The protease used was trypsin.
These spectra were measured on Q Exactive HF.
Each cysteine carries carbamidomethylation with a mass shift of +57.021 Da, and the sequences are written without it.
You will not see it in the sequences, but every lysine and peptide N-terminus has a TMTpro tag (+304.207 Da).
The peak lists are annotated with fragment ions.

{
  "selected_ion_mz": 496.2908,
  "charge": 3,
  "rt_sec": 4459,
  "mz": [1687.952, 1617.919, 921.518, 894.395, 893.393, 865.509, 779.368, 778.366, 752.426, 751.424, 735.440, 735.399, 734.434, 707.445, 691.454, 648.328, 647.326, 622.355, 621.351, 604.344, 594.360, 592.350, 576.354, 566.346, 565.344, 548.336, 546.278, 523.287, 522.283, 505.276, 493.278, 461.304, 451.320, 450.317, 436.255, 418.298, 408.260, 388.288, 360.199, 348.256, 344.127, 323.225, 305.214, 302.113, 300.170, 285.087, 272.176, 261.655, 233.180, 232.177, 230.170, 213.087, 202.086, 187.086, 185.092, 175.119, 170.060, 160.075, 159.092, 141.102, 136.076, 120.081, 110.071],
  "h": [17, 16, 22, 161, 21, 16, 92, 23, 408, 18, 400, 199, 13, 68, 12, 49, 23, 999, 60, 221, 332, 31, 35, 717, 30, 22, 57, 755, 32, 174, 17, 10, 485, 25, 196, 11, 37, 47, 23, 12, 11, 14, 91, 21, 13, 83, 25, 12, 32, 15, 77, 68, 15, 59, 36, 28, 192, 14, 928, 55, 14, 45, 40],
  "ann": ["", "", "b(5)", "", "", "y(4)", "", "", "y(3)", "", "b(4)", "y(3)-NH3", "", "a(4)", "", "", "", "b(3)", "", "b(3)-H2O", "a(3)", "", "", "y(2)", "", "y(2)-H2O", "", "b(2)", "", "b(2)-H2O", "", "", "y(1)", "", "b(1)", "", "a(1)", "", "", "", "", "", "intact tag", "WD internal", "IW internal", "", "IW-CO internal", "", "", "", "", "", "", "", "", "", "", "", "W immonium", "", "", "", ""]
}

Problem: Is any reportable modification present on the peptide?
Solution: Nope.

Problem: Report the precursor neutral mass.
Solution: 1485.851 Da, which is the difference m/z − 1.00728 multiplied by 3.

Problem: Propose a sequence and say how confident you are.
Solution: MSVIWDK
ID confidence: 99%
Could also be: none close

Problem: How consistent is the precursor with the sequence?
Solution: A theoretical m/z of 496.2910 puts the error at -0.3 ppm.

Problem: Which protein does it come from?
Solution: Dihydropyrimidinase-related protein 2 (Dpysl2, P47942), residues 362 to 368; the same sequence is also encoded elsewhere (other genes: 1).

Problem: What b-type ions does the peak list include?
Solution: b1, b2, b3, b4 and b5.

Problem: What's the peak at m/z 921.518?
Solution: The peak at m/z 921.518 belongs to b(5), i.e. the first 5 residues (MSVIW), charge 1+.